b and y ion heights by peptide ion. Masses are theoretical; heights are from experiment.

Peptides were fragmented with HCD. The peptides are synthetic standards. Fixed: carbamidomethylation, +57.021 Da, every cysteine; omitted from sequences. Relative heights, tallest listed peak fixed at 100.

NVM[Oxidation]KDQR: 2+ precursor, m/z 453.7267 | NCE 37
175.119;22 = y1
214.119;12 = b2
245.128;3 = b4²⁺
303.178;100 = y2
347.171;8 = y5²⁺
361.154;3 = b3
396.705;3 = y6²⁺
418.204;15 = y3
546.299;20 = y4
693.335;13 = y5

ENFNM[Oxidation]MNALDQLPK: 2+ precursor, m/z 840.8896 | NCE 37
147.113;21 = y1
244.093;41 = b2
244.166;100 = y2
357.250;8 = y3
391.161;7 = b3
485.308;12 = y4
600.335;10 = y5
713.419;8 = y6
784.456;6 = y7
898.499;11 = y8

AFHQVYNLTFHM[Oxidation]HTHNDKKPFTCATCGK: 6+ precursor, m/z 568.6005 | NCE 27
147.113;25 = y1
204.134;14 = y2
219.113;22 = b2
292.153;9 = b5²⁺
348.644;8 = y6²⁺
356.172;16 = b3
364.165;21 = y3
373.685;5 = b6²⁺
430.706;6 = b7²⁺
465.213;17 = y4
484.230;49 = b4
487.248;10 = b8²⁺
521.228;15 = y9²⁺
536.250;26 = y5
548.258;28 = b13³⁺
555.261;23 = y14³⁺
583.299;100 = b5
649.323;26 = y11²⁺
683.641;13 = y17³⁺
729.328;25 = y18³⁺
746.362;24 = b6
763.858;18 = y13²⁺
778.351;16 = y19³⁺
812.033;17 = y20³⁺
860.405;14 = b7
1041.449;13 = y9

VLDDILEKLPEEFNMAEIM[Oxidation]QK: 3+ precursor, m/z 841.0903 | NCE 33
147.113;17 = y1
213.160;96 = b2
275.171;21 = y2
328.187;31 = b3
422.207;66 = y3
443.214;90 = b4
535.291;56 = y4
556.298;33 = b5
664.333;53 = y5
669.382;14 = b6
697.874;4 = b12²⁺
735.371;100 = y6
741.834;21 = y12²⁺
798.424;18 = b7
862.423;13 = y14²⁺
866.411;44 = y7
926.519;10 = b8
926.945;7 = y15²⁺
980.454;40 = y8
983.487;11 = y16²⁺
1039.603;48 = b9
1124.050;4 = b19²⁺
1127.522;19 = y9
1155.056;12 = y19²⁺
1211.598;6 = y20²⁺
1256.565;9 = y10
1265.699;4 = b11
1385.608;9 = y11
1394.741;10 = b12
1482.660;64 = y12
1595.744;9 = y13